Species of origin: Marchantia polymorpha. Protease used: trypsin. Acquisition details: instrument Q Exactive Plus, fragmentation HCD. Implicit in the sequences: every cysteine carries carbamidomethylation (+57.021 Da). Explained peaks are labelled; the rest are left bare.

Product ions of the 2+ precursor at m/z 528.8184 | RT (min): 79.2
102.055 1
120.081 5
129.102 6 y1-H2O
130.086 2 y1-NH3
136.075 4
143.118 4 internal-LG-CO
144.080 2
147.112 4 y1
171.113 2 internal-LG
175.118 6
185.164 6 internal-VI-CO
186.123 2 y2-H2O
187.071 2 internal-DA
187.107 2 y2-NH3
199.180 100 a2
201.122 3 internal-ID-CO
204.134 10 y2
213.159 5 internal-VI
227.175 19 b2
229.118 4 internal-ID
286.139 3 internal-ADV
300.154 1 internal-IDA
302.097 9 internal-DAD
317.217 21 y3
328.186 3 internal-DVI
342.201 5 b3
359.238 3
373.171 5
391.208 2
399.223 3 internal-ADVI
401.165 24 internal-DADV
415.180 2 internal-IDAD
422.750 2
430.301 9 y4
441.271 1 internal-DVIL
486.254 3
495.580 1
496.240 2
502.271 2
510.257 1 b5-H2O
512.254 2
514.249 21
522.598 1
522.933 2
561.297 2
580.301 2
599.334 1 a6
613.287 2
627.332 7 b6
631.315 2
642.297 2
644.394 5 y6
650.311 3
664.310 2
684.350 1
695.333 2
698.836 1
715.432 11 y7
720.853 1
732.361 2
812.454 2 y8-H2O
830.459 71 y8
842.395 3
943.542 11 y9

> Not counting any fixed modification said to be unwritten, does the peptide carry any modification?
No modifications to list.

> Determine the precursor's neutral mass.
The m/z less the proton mass (1.00728), all multiplied by 2, is 1055.622 Da.

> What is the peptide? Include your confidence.
LIDADVILGK
Estimated confidence: 99%

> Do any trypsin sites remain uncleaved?
Zero missed sites.

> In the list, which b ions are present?
b2, b3 and b6.